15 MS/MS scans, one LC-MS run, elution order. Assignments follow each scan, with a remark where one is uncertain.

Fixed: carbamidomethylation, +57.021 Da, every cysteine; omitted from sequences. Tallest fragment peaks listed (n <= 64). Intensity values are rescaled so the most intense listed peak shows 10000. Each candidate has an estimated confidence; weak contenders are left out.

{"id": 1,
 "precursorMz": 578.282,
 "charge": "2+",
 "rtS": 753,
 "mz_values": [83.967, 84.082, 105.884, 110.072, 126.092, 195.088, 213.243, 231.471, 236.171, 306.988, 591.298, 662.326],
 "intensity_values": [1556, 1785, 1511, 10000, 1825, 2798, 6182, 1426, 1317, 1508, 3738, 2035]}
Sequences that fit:
* HGEK[Acetyl]APMTSR (0.90)
Calculated monoisotopic mass: 1154.5502 Da | Explained intensity: 57% | From protein: Nuclear autoantigen Sp-100 (SP100, P23497) | Measured neutral mass: 1154.549 Da
Peak identities: 110.07 is imm H, 126.09 is imm K(ac)-NH3, 195.09 is b2, 591.30 is y5, 662.33 is b6

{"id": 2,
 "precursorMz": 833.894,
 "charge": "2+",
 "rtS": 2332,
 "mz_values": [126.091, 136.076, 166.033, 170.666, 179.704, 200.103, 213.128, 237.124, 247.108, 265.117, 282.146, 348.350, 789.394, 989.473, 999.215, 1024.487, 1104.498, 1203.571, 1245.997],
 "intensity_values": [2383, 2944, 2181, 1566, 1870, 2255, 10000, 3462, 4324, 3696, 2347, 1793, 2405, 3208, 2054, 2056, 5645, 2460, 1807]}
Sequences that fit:
* YTAQVDAEEK[Acetyl]EDVK (0.75)
* YTAQVDAEEKEDVK[Acetyl] (0.15)
The doubt is over which residue is modified.
From protein: ATP synthase peripheral stalk subunit d, mitochondrial (ATP5PD, O75947) | Measured neutral mass: 1665.773 Da
Peak identities for the leading candidate: 126.09 is imm K(ac)-NH3, 136.08 is imm Y, 200.10 is internal AQ, 237.12 is a2, 247.11 is b2-H2O, 265.12 is b2, 789.39 is y6, 989.47 is y8, 1104.50 is y9, 1203.57 is y10

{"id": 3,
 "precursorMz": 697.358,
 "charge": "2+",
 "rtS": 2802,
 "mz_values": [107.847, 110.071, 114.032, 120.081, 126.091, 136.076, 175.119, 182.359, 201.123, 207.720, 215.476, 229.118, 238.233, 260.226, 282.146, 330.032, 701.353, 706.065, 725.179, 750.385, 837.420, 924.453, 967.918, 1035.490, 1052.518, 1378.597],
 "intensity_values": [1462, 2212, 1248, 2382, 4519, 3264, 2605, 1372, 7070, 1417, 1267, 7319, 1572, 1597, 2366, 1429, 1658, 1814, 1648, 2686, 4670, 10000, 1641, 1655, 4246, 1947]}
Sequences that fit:
* DLLQSSYNK[Acetyl]QR (0.99)
Calculated monoisotopic mass: 1392.6997 Da | Explained intensity: 64% | From protein: Small ribosomal subunit protein mS29 (DAP3, P51398) | Measured neutral mass: 1392.701 Da
Peak identities: 126.09 is imm K(ac)-NH3, 136.08 is imm Y, 175.12 is y1, 201.12 is a2, 229.12 is b2, 750.39 is y5, 837.42 is y6, 924.45 is y7, 1035.49 is y8-NH3, 1052.52 is y8

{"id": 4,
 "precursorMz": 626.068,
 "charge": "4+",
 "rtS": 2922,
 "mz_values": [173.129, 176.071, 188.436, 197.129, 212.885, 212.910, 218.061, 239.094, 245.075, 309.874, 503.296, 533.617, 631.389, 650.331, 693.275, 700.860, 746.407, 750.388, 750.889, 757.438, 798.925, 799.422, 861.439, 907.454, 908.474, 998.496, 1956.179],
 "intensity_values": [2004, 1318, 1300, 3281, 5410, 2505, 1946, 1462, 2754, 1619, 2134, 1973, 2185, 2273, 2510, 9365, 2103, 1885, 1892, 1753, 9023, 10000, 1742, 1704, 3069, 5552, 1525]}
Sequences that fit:
* GCFQAEIVPVTTTVHDDKGTK[Acetyl]R (0.95)
Calculated monoisotopic mass: 2500.2380 Da | Explained intensity: 66% | From protein: 3-ketoacyl-CoA thiolase, peroxisomal (ACAA1, P09110) | Measured neutral mass: 2500.243 Da
Peak identities: 197.13 is internal VP, 218.06 is b2, 503.30 is y4, 631.39 is y5, 650.33 is y11^2+, 693.28 is b6, 700.86 is y12^2+, 746.41 is y6, 750.39 is y13^2+, 750.89 is y13^2+ 13C, 798.93 is y14^2+, 799.42 is y14^2+ 13C, 861.44 is y7, 998.50 is y8

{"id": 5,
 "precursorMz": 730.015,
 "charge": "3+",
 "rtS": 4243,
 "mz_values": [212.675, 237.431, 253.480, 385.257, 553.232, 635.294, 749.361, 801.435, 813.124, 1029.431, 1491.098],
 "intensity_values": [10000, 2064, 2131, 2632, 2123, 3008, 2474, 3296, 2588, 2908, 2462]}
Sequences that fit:
* [Gln->pyro-Glu]-QTWHVSCFVCVACGKPIR (0.60)
* something else (0.40)
Measured neutral mass: 2187.023 Da
Peak identities: 385.26 is y3, 635.29 is b5, 801.44 is y7, 1029.43 is b8

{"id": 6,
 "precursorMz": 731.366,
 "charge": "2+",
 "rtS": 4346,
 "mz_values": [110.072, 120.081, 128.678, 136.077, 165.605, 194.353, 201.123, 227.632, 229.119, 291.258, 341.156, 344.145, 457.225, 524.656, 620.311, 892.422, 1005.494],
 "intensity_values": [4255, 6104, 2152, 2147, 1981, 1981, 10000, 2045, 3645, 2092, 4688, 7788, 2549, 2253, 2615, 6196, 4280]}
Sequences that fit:
* DIDILNSAGK[Acetyl]MDK (0.80)
* DIDILNSAGKMDK[Acetyl] (0.10)
The doubt is over which residue is modified.
From protein: SWI/SNF-related matrix-associated actin-dependent regulator of chromatin subfamily A member 5 (SMARCA5, O60264) | Measured neutral mass: 1460.717 Da
Peak identities for the leading candidate: 201.12 is a2, 229.12 is b2, 344.15 is b3, 457.23 is b4, 620.31 is y5, 892.42 is y8, 1005.49 is y9

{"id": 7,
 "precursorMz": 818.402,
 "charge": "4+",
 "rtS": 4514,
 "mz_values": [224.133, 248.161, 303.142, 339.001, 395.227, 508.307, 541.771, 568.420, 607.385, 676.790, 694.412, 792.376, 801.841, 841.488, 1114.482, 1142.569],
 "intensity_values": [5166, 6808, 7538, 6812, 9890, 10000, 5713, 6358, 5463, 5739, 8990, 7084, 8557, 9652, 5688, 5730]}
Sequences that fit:
* QQTQHAVEGDCDIHVLK[Acetyl]QDGQFSVLFTK (0.40)
* [Acetyl]-QQTQHAVEGDCDIHVLKQDGQFSVLFTK (0.20)
* something else (0.40)
The doubt is over which residue is modified.
Measured neutral mass: 3269.579 Da
Peak identities for the leading candidate: 248.16 is y2, 303.14 is b5-H2O^2+, 395.23 is y3, 508.31 is y4, 607.39 is y5, 694.41 is y6, 801.84 is b14-NH3^2+, 841.49 is y7

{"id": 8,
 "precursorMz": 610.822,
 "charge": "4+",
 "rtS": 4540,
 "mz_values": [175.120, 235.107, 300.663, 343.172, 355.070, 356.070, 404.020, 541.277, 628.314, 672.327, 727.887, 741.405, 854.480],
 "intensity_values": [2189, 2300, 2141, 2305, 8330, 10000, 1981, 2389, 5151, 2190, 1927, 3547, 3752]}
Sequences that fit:
* HGLWLHVDAAWGGSVLLSQTHR (0.90)
Calculated monoisotopic mass: 2439.2560 Da | Explained intensity: 40% | From protein: Cysteine sulfinic acid decarboxylase (CSAD, Q9Y600) | Measured neutral mass: 2439.259 Da
Peak identities: 175.12 is y1, 541.28 is y4, 628.31 is y5, 672.33 is b12^2+, 741.41 is y6, 854.48 is y7

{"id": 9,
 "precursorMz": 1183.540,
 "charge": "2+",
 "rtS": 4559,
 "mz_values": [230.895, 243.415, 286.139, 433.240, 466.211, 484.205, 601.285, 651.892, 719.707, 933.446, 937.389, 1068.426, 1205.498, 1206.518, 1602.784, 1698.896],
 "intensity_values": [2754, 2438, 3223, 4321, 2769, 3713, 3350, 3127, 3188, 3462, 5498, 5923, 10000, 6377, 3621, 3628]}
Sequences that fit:
* DGLTDVYNK[Acetyl]IHMGSCAENTAK (0.90)
Calculated monoisotopic mass: 2365.0678 Da | Explained intensity: 53% | From protein: Acetyl-CoA acetyltransferase, mitochondrial (ACAT1, P24752) | Measured neutral mass: 2365.065 Da
Peak identities: 286.14 is b3, 433.24 is y4, 484.21 is b5-H2O, 601.29 is b6, 937.39 is y9, 1068.43 is y10, 1205.50 is y11

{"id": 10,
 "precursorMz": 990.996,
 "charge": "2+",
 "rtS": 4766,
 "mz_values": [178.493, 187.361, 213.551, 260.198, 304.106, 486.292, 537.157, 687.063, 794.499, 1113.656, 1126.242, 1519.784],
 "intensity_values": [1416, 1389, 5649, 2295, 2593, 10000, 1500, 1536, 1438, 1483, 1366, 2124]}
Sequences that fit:
* VSSFEEK[Acetyl]M[Oxidation]ISDAIPELK (0.45)
* [Acetyl]-VSSFEEKM[Oxidation]ISDAIPELK (0.15)
* something else (0.40)
The doubt is over which residue is modified.
Measured neutral mass: 1979.977 Da
Peak identities for the leading candidate: 260.20 is y2, 486.29 is y4

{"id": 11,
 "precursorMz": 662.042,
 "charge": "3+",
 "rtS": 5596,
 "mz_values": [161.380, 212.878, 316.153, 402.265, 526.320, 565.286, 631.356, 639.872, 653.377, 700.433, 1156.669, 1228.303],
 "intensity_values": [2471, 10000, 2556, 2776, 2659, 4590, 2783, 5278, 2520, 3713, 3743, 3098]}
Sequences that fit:
* IDSLSAQLSQLQK[Acetyl]QLAAK (0.60)
* something else (0.40)
Measured neutral mass: 1983.104 Da
Peak identities: 316.15 is b3, 402.27 is y4, 700.43 is y6, 1156.67 is y10

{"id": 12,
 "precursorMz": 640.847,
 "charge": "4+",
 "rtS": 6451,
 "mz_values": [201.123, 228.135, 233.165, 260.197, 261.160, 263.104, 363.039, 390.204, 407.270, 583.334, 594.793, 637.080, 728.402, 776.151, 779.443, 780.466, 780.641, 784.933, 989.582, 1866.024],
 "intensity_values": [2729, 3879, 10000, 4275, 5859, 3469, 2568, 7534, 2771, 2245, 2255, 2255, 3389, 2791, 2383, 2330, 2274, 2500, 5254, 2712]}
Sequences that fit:
* FLEIGK[Acetyl]FDLSQNHPLGMAIFLK (0.90)
Calculated monoisotopic mass: 2559.3560 Da | Explained intensity: 74% | From protein: Fatty acid synthase (FASN, P49327) | Measured neutral mass: 2559.359 Da
Peak identities: 201.12 is internal LS, 228.14 is internal GK[Acetyl], 233.17 is a2, 260.20 is y2, 261.16 is b2, 263.10 is internal FD, 390.20 is b3, 407.27 is y3, 728.40 is y13^2+, 779.44 is y7, 784.93 is y14^2+, 989.58 is y9

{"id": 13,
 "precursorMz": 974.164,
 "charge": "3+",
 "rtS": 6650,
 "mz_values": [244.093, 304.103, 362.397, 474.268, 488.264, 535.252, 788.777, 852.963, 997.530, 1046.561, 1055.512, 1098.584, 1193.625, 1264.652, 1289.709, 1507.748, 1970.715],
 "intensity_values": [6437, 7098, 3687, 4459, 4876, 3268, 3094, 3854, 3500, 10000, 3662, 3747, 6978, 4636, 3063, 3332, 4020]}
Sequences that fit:
* AGLSLK[Acetyl]DMDLVEVNEAFAPQYLAVER (0.60)
* something else (0.40)
Measured neutral mass: 2919.470 Da
Peak identities: 244.09 is internal NE, 474.27 is y4, 488.26 is y8^2+, 1046.56 is y9, 1193.63 is y10, 1264.65 is y11, 1507.75 is y13

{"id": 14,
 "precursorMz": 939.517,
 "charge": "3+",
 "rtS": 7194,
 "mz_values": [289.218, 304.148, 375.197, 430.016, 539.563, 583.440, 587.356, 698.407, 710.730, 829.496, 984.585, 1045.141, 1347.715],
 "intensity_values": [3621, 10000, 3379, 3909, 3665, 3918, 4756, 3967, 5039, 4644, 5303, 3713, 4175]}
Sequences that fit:
* IYGIHALLVVGGFEAYEGVLQLVEAR (0.60)
* something else (0.40)
Measured neutral mass: 2815.529 Da
Peak identities: 375.20 is y3, 587.36 is y5, 984.59 is y9, 1347.72 is y12

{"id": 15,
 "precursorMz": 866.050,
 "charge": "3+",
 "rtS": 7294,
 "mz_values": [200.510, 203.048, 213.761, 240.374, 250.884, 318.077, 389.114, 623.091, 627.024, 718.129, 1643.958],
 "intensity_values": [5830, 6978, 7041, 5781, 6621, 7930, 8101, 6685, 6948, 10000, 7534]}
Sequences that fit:
* [Acetyl]-CDAFVGTWKLVSSENFDDYMK[Acetyl] (0.50)
* [Acetyl]-CDAFVGTWK[Acetyl]LVSSENFDDYMK (0.10)
* something else (0.40)
The doubt is over which residue is modified.
Measured neutral mass: 2595.128 Da
Peak identities for the leading candidate: 203.05 is b1, 318.08 is b2, 389.11 is b3

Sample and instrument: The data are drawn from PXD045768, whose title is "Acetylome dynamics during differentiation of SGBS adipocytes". The sample originates from Homo sapiens. Sample details: strain: SGBS; material: differentiating adipocytes (cells); treatment: adipogenic differentiation; extract: acetyl-lysine immunoaffinity enriched peptides. The protease here was trypsin. Spectra were acquired on Q Exactive HF.